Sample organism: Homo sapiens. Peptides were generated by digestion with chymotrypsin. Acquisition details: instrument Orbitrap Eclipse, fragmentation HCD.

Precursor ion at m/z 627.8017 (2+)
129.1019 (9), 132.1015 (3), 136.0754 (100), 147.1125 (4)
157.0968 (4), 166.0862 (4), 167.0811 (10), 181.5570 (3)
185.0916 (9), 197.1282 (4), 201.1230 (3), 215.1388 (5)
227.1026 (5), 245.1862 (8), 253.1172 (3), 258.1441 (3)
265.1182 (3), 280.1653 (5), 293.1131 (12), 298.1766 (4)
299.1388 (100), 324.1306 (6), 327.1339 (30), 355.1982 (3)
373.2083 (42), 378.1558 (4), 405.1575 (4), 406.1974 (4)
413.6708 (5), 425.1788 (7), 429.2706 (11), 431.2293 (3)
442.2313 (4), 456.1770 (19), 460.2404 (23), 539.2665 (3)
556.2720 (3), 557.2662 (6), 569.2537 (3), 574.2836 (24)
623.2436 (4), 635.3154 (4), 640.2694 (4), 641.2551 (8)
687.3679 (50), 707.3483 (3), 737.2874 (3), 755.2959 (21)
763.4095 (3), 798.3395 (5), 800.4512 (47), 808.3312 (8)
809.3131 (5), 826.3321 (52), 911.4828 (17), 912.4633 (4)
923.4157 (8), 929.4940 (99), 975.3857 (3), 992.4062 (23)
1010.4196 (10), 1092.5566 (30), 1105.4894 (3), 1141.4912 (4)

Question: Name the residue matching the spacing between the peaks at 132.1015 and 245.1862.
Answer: The spacing of 113.0847 matches leucine or isoleucine (L/I), whose residue mass is 113.0841.

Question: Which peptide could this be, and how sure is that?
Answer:
#1 DAHTSENAPSLL: very strong, 99%

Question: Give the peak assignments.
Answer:
132.1015	y1
245.1862	y2
280.1653	internal-PSL-H2O
298.1766	internal-PSL
324.1306	b3
378.1558	b7^2+
405.1575	b8-NH3^2+
413.6708	b8^2+
425.1788	b4
429.2706	y4
623.2436	b6-H2O
641.2551	b6
737.2874	b7-H2O
755.2959	b7
798.3395	a8
809.3131	b8-NH3
826.3321	b8
992.4062	b10-H2O
1010.4196	b10
1105.4894	b11-H2O

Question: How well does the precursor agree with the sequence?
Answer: Error in ppm: 0.0 (calculated m/z 627.8017).

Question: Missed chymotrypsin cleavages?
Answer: 1, namely after L11.